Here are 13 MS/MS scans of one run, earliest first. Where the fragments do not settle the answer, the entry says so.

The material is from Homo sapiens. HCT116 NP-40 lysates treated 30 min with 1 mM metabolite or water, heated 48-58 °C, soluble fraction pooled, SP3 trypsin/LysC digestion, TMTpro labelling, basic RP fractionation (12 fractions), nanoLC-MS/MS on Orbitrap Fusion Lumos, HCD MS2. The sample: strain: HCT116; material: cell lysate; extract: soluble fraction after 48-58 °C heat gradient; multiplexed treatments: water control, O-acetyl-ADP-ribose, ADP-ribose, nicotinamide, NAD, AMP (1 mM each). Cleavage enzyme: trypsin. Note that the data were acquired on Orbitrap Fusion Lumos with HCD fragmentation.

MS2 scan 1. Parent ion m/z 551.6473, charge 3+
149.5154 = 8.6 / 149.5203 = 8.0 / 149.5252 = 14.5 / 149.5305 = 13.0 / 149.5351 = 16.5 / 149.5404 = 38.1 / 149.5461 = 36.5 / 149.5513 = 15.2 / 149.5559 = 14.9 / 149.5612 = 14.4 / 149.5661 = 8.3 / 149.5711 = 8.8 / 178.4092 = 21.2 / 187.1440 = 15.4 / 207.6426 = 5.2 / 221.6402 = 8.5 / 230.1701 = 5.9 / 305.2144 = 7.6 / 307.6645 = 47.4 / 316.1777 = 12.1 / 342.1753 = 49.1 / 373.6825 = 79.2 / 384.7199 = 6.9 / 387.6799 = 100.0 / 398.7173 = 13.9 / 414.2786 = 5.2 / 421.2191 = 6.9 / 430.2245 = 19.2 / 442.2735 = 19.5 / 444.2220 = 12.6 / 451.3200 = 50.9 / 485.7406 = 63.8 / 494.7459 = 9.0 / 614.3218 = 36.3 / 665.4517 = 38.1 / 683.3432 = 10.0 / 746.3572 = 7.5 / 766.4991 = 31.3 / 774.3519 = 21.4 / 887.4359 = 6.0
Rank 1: (tmtpro)-HGDC(cam)LTLTK(tmtpro)
Est. probability: 99%
Molecular formula: C59[13C]14H123N15[15N]4O21S; Theoretical neutral mass: 1651.9213 Da; Species: Homo sapiens
Annotation:
221.64	b1++
305.21	intact tag
307.66	b3++
387.68	b4++
414.28	a1
442.27	b1
444.22	b5++
451.32	y1
485.74	b6-H2O++
494.75	b6++
614.32	b3
665.45	y3
746.36	a4
766.50	y4
774.35	b4
887.44	b5

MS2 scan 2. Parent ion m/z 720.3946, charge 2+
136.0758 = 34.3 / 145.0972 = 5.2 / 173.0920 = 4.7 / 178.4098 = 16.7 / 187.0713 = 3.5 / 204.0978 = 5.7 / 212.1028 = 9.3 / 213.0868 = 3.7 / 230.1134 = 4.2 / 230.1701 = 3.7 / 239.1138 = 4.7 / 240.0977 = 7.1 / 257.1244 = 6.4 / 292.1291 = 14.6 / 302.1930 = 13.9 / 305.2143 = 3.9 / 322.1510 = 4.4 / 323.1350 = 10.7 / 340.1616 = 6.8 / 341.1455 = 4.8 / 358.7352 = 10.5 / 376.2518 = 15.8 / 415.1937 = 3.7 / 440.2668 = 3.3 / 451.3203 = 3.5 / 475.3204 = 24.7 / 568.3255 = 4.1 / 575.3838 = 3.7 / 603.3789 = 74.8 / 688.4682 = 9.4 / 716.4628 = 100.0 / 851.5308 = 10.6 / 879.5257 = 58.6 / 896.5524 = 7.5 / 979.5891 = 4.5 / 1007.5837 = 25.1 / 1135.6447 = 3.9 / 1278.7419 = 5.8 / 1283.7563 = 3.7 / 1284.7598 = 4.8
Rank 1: (tmtpro)-AVQLYQQTAN
Est. probability: 99%
Molecular formula: C57[13C]7H103N15[15N]2O20; Theoretical neutral mass: 1438.7741 Da; Species: Homo sapiens
Annotation:
136.08	imm(Y)
145.10	TA-CO internal
173.09	TA internal
187.07	y2-NH3
204.10	y2
212.10	QT-H2O internal
230.11	QT internal
257.12	QQ internal
292.13	YQ internal
305.21	intact tag
376.25	b1
415.19	y4-H2O
475.32	b2
575.38	a3
603.38	b3
688.47	a4
716.46	b4
851.53	a5
879.53	b5
979.59	a6
1007.58	b6
1135.64	b7

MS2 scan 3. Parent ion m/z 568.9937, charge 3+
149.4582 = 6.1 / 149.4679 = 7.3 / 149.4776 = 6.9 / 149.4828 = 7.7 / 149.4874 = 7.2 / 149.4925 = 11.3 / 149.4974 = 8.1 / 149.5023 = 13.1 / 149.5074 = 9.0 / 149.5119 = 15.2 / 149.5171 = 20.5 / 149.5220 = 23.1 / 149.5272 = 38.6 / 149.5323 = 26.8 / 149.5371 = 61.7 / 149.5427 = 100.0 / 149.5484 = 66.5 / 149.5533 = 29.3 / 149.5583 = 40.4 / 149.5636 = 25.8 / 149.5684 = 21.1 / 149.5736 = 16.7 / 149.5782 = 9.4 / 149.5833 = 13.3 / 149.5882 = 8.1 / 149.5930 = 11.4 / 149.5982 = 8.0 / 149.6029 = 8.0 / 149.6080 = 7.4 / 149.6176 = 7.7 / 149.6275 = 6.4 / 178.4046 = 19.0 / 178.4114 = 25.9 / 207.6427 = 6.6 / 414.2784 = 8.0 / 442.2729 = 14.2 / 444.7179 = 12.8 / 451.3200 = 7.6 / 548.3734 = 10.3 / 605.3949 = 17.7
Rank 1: (tmtpro)-HW(diox)GGNVLGPK(tmtpro)
Est. probability: 35%
Lower-ranked matches: anything else - 65%
Annotation:
414.28	a1
442.27	b1
444.72	b5++
451.32	y1
548.37	y2
605.39	y3

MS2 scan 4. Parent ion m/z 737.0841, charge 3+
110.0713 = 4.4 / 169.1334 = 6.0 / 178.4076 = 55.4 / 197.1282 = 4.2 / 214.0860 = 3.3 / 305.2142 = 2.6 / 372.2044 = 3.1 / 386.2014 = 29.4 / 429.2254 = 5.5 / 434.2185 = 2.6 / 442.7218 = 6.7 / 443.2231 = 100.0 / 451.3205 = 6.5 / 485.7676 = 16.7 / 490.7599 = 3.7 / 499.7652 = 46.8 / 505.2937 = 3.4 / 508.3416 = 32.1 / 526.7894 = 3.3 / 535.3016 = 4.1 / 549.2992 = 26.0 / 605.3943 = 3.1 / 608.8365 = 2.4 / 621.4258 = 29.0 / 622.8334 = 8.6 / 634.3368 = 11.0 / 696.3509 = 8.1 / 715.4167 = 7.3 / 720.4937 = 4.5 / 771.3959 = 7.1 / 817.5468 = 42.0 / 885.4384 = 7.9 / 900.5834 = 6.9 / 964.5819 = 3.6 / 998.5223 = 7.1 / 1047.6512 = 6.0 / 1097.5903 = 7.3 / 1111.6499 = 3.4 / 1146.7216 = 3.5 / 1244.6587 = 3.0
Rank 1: (tmtpro)-AEEHNIVFM(ox)PVIGK(tmtpro) with an M+1 precursor
Est. probability: 99%
Molecular formula: C88[13C]14H164N20[15N]4O27S; Theoretical neutral mass: 2207.2270 Da; Species: Homo sapiens
Annotation:
110.07	imm(H)
169.13	PV-CO internal
197.13	PV internal
305.21	intact tag
386.20	b4++
434.22	b5-H2O++
443.22	b5++
451.32	y1
490.76	b6-H2O++
499.77	b6++
505.29	b2
508.34	y2
549.30	b7++
621.43	y3
622.83	b8++
634.34	b3
696.35	b9++
715.42	precursor-CH4SO+++
720.49	y4
771.40	b4
817.55	y5
885.44	b5
900.58	y6-CH4SO
964.58	y6
998.52	b6
1047.65	y7-CH4SO
1097.59	b7
1111.65	y7
1146.72	y8-CH4SO
1244.66	b8

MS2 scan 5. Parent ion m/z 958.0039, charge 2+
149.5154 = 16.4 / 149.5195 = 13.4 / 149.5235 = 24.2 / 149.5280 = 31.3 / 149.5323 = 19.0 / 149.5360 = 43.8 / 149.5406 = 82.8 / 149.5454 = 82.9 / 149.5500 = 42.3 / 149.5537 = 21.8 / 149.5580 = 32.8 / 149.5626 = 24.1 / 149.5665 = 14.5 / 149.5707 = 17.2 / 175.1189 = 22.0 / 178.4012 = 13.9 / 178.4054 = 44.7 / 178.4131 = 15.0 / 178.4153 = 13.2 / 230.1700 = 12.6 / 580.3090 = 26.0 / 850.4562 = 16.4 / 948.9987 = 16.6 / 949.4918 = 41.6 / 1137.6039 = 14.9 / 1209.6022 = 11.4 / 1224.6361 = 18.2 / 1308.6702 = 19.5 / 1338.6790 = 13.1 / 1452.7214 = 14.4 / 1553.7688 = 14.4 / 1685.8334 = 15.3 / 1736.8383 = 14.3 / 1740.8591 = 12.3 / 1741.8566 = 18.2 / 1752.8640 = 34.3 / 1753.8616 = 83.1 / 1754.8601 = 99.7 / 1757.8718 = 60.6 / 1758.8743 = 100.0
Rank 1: (tmtpro)-GTNNSSSISGVWVFR
Est. probability: 99%
Molecular formula: C78[13C]7H132N22[15N]2O26; Theoretical neutral mass: 1913.9920 Da; Species: Homo sapiens
Annotation:
175.12	y1
850.46	y7
949.00	precursor-H2O++
949.49	precursor-NH3++
1137.60	y10
1209.60	b10
1224.64	y11
1308.67	b11
1338.68	y12
1452.72	y13
1553.77	y14

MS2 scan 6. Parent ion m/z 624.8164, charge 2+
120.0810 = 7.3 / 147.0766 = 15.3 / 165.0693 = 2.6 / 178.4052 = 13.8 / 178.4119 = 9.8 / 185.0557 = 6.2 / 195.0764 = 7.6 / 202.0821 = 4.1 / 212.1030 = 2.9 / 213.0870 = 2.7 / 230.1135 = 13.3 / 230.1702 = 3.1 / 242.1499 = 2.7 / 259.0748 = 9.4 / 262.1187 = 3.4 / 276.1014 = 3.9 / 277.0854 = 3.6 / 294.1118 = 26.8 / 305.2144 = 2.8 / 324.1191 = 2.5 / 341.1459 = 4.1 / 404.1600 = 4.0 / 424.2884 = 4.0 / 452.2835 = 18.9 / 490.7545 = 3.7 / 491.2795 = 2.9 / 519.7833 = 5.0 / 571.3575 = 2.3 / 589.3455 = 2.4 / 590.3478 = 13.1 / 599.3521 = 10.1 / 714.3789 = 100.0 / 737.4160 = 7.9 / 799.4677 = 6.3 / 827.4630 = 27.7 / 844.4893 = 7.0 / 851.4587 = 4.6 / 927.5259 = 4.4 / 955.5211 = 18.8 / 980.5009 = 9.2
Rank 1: (tmtpro)-FFDLQM(ox)Q
Est. probability: 99%
Molecular formula: C51[13C]7H86N10[15N]2O16S; Theoretical neutral mass: 1247.6181 Da
Annotation:
120.08	imm(F)
147.08	y1
230.11	y2-CH4SO
242.15	LQ internal
276.10	y2-H2O
277.09	y2-NH3
294.11	y2
305.21	intact tag
404.16	y3-H2O
424.29	a1
452.28	b1
571.36	a2
599.35	b2
714.38	b3
799.47	a4
827.46	b4
927.53	a5
955.52	b5

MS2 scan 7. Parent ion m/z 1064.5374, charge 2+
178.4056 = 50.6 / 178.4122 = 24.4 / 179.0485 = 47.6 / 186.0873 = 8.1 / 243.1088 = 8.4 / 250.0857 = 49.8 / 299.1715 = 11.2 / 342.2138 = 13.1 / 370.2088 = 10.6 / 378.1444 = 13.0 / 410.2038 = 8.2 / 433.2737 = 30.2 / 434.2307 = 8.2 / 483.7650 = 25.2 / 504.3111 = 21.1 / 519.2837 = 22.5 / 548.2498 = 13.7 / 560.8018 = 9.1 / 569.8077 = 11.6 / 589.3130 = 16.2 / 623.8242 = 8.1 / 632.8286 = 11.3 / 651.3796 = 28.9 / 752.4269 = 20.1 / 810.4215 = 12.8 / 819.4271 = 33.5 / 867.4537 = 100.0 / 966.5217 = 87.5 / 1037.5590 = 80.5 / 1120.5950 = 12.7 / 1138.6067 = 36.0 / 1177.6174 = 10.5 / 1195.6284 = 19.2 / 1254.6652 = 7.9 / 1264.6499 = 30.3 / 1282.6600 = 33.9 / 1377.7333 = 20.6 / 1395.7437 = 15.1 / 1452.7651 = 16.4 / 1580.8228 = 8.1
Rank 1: (tmtpro)-QAFTDVATGSLGQGLGAAC(cam)
Est. probability: 99%
Molecular formula: C84[13C]7H147N23[15N]2O31S; Theoretical neutral mass: 2127.0591 Da; Species: Homo sapiens
Annotation:
179.05	y1
186.09	GQ internal
243.11	GQG internal
250.09	y2
299.17	LGQ internal
378.14	y4
433.27	b1
504.31	b2
548.25	y6
651.38	b3
752.43	b4
867.45	b5
966.52	b6
1037.56	b7
1120.60	b8-H2O
1138.61	b8
1177.62	b9-H2O
1195.63	b9
1254.67	a10
1264.65	b10-H2O
1282.66	b10
1377.73	b11-H2O
1395.74	b11
1452.77	b12
1580.82	b13

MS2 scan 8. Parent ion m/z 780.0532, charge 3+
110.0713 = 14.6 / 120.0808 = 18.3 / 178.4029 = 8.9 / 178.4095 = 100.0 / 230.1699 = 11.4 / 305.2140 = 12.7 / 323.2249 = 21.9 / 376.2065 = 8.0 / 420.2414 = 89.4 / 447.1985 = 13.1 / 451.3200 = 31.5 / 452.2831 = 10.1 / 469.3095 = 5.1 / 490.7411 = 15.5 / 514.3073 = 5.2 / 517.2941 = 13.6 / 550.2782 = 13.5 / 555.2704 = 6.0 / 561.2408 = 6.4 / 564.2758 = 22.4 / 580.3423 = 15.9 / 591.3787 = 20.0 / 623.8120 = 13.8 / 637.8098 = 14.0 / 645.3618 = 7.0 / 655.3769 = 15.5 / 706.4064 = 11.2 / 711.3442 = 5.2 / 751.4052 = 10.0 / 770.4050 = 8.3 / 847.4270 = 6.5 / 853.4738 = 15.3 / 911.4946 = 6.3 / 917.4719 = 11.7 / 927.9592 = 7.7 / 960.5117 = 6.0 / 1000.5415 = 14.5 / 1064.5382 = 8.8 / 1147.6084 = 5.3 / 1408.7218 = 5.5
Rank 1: (tmtpro)-DPPHNN(deam)FFFFDGM(ox)K(tmtpro)
Est. probability: 60%
Lower-ranked matches: (tmtpro)-DPPHN(deam)NFFFFDGM(ox)K(tmtpro) - 40%
The peaks do not settle the modification site.
Species: Homo sapiens
Annotation for the leading candidate:
110.07	imm(H)
120.08	imm(F)
305.21	intact tag
376.21	b4++
420.24	b1
451.32	y1
490.74	b6++
517.29	b2
555.27	b7-H2O++
561.24	PPHNN(deam) internal
564.28	b7++
580.34	y2-H2O
591.38	y3-CH4SO
637.81	b8++
655.38	y3
706.41	y4-CH4SO
711.34	b9++
751.41	b4
770.41	y4
853.47	y5-CH4SO
917.47	y5
1000.54	y6-CH4SO
1064.54	y6
1147.61	y7-CH4SO

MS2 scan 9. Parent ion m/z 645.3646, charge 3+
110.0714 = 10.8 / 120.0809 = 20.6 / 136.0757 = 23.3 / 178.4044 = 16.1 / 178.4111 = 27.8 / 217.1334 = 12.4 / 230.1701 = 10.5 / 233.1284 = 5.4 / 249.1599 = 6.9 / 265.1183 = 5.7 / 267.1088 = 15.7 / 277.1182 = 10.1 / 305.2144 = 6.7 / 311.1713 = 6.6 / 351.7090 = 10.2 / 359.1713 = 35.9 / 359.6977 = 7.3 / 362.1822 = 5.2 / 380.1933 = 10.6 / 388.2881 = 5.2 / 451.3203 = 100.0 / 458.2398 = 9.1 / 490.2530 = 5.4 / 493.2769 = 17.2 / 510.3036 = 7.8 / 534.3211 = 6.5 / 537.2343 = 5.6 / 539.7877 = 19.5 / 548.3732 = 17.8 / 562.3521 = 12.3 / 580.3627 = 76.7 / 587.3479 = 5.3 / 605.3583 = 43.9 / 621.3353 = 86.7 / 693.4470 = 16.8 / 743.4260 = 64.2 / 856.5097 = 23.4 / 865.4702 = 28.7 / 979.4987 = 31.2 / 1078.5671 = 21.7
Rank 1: HELLQPFNVLYEK(tmtpro)
Est. probability: 99%
Molecular formula: C85[13C]7H141N19[15N]2O24; Theoretical neutral mass: 1933.0634 Da; Species: Homo sapiens
Annotation:
110.07	imm(H)
120.08	imm(F)
136.08	imm(Y)
267.11	b2
305.21	intact tag
311.17	b5++
359.17	PFN internal
359.70	b6++
362.18	b3-H2O
380.19	b3
451.32	y1
458.24	PFNV internal
490.25	b8++
493.28	b4
539.79	b9++
562.35	y2-H2O
580.36	y2
621.34	b5
743.43	y3
856.51	y4
979.50	b8
1078.57	b9

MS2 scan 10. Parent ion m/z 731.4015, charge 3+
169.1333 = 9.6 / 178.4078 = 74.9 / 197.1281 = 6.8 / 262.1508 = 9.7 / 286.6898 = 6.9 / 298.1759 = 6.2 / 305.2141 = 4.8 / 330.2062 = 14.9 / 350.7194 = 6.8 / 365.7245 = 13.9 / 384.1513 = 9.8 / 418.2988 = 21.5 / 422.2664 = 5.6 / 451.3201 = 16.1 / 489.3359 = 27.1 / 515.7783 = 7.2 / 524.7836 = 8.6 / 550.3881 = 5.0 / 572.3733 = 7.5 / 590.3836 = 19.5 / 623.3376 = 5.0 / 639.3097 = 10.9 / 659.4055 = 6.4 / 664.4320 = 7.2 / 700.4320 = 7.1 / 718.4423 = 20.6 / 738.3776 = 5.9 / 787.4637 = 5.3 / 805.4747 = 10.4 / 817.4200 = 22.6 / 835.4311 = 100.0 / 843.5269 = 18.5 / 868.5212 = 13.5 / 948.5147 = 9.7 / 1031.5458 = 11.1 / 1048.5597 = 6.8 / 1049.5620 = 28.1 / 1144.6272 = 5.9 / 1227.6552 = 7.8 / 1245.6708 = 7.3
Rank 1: (tmtpro)-LATQSNEIT(-h2o)IPVTFESR
Est. probability: 75%
Lower-ranked matches: anything else - 25%
Annotation:
169.13	IT(-h2o)-CO internal
197.13	IT(-h2o) internal
262.15	y2
298.18	PVT internal
305.21	intact tag
418.30	b1
489.34	b2
572.37	b3-H2O
590.38	b3
639.31	y5
700.43	b4-H2O
718.44	b4
738.38	y6
787.46	b5-H2O
805.47	b5
817.42	y7-H2O
835.43	y7
948.51	y8
1031.55	y9
1048.56	b7
1144.63	y10
1227.66	b9-NH3

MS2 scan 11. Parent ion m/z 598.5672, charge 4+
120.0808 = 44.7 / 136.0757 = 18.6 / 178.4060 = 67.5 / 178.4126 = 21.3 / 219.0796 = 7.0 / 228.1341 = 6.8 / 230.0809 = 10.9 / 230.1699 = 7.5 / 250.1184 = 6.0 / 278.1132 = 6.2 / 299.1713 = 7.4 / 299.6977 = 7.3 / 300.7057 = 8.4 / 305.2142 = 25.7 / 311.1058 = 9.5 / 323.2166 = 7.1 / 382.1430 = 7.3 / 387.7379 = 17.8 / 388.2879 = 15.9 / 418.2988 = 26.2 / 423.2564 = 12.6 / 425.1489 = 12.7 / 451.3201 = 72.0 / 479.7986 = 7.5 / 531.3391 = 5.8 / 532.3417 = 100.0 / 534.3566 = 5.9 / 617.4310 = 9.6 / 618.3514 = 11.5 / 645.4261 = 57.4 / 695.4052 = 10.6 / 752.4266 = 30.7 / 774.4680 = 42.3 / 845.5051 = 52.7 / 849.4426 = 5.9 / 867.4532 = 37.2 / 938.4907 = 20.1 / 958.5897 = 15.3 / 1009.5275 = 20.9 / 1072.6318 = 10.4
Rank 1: (tmtpro)-LNLEAINYM(ox)AADGD(-h2o)FK(tmtpro)
Est. probability: 90%
Molecular formula: C95[13C]14H169N21[15N]4O32S; Theoretical neutral mass: 2390.2437 Da; Species: Homo sapiens
Annotation:
120.08	imm(F)
136.08	imm(Y)
219.08	M(ox)A internal
228.13	NL internal
250.12	NY-CO internal
278.11	NY internal
299.17	AIN internal
299.70	y2++
305.21	intact tag
311.11	YM(ox) internal
382.14	YM(ox)A internal
418.30	b1
425.15	NYM(ox) internal
451.32	y1
532.34	b2
617.43	a3
645.43	b3
695.41	y3
752.43	y4
774.47	b4
845.51	b5
849.44	y5-H2O
867.45	y5
938.49	y6
958.59	b6
1009.53	y7
1072.63	b7

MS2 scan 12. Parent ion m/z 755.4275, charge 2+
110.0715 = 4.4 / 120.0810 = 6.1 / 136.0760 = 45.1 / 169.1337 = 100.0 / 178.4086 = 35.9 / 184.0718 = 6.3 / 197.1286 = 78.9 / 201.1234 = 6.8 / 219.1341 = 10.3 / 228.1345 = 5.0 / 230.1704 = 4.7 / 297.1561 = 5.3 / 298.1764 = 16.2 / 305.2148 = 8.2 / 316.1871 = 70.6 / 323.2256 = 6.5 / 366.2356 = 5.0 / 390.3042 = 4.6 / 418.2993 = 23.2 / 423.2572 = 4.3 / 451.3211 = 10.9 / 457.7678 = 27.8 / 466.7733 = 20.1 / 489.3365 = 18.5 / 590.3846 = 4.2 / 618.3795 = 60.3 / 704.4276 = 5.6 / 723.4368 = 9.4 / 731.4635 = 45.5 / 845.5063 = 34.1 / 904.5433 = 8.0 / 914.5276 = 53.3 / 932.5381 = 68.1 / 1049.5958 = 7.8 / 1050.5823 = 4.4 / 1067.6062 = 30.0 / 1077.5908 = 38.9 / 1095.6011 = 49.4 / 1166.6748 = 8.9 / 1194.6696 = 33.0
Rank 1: (tmtpro)-LAELNSYVPVT
Est. probability: 99%
Molecular formula: C63[13C]7H113N13[15N]2O21; Theoretical neutral mass: 1508.8411 Da; Species: Homo sapiens
Annotation:
136.08	imm(Y)
169.13	VP-CO internal
197.13	VP internal
201.12	y2-H2O
219.13	y2
228.13	LN internal
298.18	y3-H2O
305.21	intact tag
316.19	y3
390.30	a1
418.30	b1
489.34	b2
590.38	a3
618.38	b3
731.46	b4
845.51	b5
904.54	a6
914.53	b6-H2O
932.54	b6
1067.61	a7
1077.59	b7-H2O
1095.60	b7
1166.67	a8
1194.67	b8

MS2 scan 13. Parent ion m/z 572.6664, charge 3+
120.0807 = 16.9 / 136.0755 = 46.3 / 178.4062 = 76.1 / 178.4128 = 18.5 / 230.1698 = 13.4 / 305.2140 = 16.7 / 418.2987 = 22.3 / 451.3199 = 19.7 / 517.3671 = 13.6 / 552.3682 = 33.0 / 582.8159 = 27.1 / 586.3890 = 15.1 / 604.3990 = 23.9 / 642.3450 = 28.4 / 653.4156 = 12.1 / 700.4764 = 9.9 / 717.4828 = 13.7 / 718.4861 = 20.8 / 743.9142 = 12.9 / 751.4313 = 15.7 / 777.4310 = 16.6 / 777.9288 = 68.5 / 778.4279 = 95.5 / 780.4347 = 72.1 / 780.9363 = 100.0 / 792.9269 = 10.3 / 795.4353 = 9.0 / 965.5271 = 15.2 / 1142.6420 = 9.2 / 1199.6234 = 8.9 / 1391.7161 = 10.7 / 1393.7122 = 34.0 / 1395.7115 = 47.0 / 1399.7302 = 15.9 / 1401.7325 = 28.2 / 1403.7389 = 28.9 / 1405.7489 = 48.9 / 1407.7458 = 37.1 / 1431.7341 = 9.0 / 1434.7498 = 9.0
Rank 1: (tmtpro)-LVSLYFDTK(tmtpro) and a sodium ion in place of a proton (+21.982 Da), position not fixed by the fragments
Est. probability: 90%
Species: Homo sapiens
Annotation:
120.08	imm(F)
136.08	imm(Y)
305.21	intact tag
418.30	b1
451.32	y1
517.37	b2
552.37	y2
586.39	b3-H2O
604.40	b3
717.48	b4
1199.62	y7